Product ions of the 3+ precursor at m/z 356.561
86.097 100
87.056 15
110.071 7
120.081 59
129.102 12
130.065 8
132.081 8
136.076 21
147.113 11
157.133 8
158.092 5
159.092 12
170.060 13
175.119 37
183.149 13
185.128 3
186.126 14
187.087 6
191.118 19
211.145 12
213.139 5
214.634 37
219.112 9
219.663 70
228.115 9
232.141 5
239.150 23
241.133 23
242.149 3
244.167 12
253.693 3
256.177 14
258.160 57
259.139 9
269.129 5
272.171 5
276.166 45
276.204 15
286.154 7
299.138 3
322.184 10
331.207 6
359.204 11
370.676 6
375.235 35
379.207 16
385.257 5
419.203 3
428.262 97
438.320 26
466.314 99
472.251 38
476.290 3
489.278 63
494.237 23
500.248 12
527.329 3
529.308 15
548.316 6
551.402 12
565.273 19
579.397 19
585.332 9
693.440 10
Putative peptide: VRPLLNVTR [0.99]
Elemental formula: C47H86N16O12; Intensity explained: 50%; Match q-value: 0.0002; From protein: Myosin heavy chain, muscle (PSYICH_LOCUS1747, A0A9P0CBR1); Protein positions: 833-841; Taxon: Psylliodes chrysocephalus
Matched peaks: 86.097 immonium L/I, 87.056 immonium N, 120.081 b2-NH3++, 158.092 y1-NH3, 175.119 y1, 183.149 int. PL-CO, 211.145 int. PL, 239.150 b2-NH3, 256.177 b2, 259.139 y2-NH3, 276.166 y2, 375.235 y3, 438.320 a4, 466.314 b4, 472.251 y4-NH3, 476.290 y8-NH3++, 489.278 y4, 551.402 a5, 579.397 b5, 585.332 y5-NH3, 693.440 b6

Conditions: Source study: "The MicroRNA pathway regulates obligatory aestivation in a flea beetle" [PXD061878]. Sample source (organism): Psylliodes chrysocephalus. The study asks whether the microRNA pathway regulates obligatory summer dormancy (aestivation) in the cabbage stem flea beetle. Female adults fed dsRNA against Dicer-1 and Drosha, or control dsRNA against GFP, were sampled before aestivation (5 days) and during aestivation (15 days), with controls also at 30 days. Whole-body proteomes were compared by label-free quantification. Protease used: trypsin. These are HCD spectra acquired on Q Exactive.